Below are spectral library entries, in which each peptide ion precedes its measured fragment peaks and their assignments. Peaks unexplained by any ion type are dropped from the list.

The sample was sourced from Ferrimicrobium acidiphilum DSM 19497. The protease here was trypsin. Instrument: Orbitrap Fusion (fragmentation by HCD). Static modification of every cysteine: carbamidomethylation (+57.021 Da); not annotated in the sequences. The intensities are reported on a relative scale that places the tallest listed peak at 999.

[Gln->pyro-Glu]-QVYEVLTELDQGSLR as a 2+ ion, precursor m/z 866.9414
293.113 ... 350 = YE internal
374.174 ... 264 = b3
503.214 ... 774 = b4
560.315 ... 234 = y5
602.282 ... 705 = b5
675.342 ... 362 = y6
788.425 ... 408 = y7
917.471 ... 455 = y8
1018.515 ... 999 = y9
1131.602 ... 825 = y10
1230.677 ... 229 = y11
Reliability: 99%

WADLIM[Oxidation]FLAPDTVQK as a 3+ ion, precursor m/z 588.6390
344.189 ... 363 = y6++
379.705 ... 81 = y7++
475.287 ... 77 = y4
590.311 ... 134 = y5
599.319 ... 115 = b5
687.370 ... 999 = y6
746.359 ... 314 = b6
758.408 ... 756 = y7
871.490 ... 122 = y8
893.426 ... 354 = b7
1018.558 ... 156 = y9
Reliability: 99%

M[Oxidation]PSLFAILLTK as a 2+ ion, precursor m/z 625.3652
181.098 ... 179 = b2-CH4SO
245.095 ... 292 = b2
248.160 ... 120 = y2
361.248 ... 141 = y3
474.328 ... 273 = y4
593.368 ... 999 = p-CH4SO++
616.363 ... 467 = p-H2O++
658.449 ... 271 = y6
805.522 ... 554 = y7
918.605 ... 297 = y8
1005.633 ... 562 = y9
1102.689 ... 206 = y10
Reliability: 99%

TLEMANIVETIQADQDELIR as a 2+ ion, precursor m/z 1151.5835
175.119 ... 80 = y1
643.287 ... 91 = b6-NH3
756.370 ... 101 = b7-NH3
773.398 ... 414 = b7
872.461 ... 127 = b8
888.439 ... 173 = y7
959.481 ... 366 = y8
1084.535 ... 98 = b10-H2O
1087.540 ... 591 = y9
1200.625 ... 249 = y10
1301.676 ... 464 = y11
1430.712 ... 695 = y12
1529.781 ... 999 = b14
1642.877 ... 192 = y14
1756.925 ... 310 = y15
Reliability: 99%

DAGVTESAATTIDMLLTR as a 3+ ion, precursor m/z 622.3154
187.069 ... 192 = b2
244.093 ... 340 = b3
276.164 ... 269 = y2
502.336 ... 239 = y4
633.379 ... 396 = y5
748.404 ... 999 = y6
861.497 ... 322 = y7
962.537 ... 217 = y8
1063.565 ... 196 = y9
Reliability: 99%